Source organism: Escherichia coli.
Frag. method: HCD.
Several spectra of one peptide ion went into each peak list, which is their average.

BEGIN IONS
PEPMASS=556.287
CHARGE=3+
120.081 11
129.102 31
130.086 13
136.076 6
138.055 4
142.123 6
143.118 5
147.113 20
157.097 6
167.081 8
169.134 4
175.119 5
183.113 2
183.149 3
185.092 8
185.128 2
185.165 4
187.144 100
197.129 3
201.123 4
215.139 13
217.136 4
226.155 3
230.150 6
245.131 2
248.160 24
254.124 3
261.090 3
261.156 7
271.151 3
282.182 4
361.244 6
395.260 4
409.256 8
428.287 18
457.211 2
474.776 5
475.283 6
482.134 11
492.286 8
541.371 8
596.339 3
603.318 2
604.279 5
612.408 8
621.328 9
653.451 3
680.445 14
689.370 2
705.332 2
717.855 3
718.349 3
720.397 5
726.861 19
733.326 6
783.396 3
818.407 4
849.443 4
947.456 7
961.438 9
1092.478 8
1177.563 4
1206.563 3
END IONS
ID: TINRFGEEVEMITK
Assignment confidence: very high, 99%
Modified residues: none
Elemental formula: C72H119N19O24S
Explained intensity: 59%
Bond coverage: 10 of 13
Source protein: Chorismate synthase (aroC, P12008)
Protein positions: 304-317
Peak identities:
- y1, 147.113
- y2, 248.160
- y3, 361.244
- y4, 492.286
- y5, 621.328
- y6, 720.397
- y7, 849.443
- y12++, 726.861
- y13++, 783.396
- b2, 215.139
- b6, 689.370
- b7, 818.407
- b8, 947.456
- y1-H2O, 129.102
- y1-NH3, 130.086
- y2-H2O, 230.150
- y5-H2O, 603.318
- y12-H2O++, 717.855
- y12-NH3++, 718.349
- b2-H2O, 197.129
- a2, 187.144
- int MI-CO, 217.136
- int MI, 245.131
- int EM, 261.090
- int NR, 271.151
- immonium F, 120.081